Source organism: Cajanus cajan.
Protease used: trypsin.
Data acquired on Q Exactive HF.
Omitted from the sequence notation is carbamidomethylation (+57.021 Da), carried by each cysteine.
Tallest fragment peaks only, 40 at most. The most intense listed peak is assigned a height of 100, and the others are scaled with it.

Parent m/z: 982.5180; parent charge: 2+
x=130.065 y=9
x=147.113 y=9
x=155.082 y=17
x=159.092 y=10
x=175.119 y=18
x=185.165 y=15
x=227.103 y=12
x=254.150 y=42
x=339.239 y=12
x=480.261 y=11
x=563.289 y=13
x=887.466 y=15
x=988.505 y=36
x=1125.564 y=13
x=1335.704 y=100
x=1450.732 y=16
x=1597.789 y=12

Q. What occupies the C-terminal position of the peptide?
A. R, arginine.

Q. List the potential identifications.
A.
1. GPVIFDPIHTAAQVDEVR | 0.99

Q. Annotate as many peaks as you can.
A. 155.082 is b2+; 175.119 is y1+; 254.150 is b3+; 563.289 is y10++; 887.466 is y8+; 988.505 is y9+; 1125.564 is y10+; 1335.704 is y12+; 1450.732 is y13+; 1597.789 is y14+

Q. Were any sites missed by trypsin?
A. Count: 0.